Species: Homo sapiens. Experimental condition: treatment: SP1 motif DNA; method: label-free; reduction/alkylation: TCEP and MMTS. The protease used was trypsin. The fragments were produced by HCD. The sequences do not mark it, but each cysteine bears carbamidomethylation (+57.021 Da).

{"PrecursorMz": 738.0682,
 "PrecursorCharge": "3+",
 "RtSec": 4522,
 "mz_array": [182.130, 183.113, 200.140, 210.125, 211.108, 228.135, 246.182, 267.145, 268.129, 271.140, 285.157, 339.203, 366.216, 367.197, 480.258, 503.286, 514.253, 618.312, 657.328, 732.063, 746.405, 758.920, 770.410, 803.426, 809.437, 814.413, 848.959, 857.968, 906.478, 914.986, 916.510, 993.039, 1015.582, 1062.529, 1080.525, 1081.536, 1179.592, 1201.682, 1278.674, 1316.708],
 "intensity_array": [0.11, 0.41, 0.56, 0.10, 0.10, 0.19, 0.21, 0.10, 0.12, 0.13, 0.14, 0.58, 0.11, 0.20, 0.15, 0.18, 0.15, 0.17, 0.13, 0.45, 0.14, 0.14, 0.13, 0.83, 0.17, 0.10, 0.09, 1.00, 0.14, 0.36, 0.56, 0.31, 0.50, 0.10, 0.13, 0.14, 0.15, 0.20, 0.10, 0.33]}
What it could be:
* QVGVNPTSIDSVVIGKDQEVK	firm, 99%
Formula: C95H162N26O34
Calculated monoisotopic mass: 2211.1747 Da
Mass error: +3.7 ppm
Explained intensity: 84%
Bonds covered: 15 of 20
Source protein: Aprataxin (APTX, Q7Z2E3)
Location: 74-94
Species: Homo sapiens
Measured neutral mass: 2211.183 Da
Order not shown by the fragments: Q1-V2, S8-I9, S11-V12, Q18-E19, V20-K21
Peak labels: {"a2+": 200.140, "b2-H2O+": 210.125, "b2-NH3+": 211.108, "b2+": 228.135, "y2+": 246.182, "b3-H2O+": 267.145, "b3-NH3+": 268.129, "int GVN": 271.140, "b3+": 285.157, "b4-H2O+": 366.216, "b4-NH3+": 367.197, "b5-H2O+": 480.258, "y4+": 503.286, "int PTSID": 514.253, "y5+": 618.312, "precursor-H2O+++": 732.063, "y6+": 746.405, "y14++": 758.920, "y7+": 803.426, "y15++": 809.437, "y16-H2O++": 848.959, "y16++": 857.968, "y17-NH3++": 906.478, "y17++": 914.986, "y8+": 916.510, "y19++": 993.039, "y9+": 1015.582, "b11-H2O+": 1080.525, "b11-H2O+ 13C": 1081.536, "b12-H2O+": 1179.592, "y11+": 1201.682, "b13-H2O+": 1278.674, "y12+": 1316.708}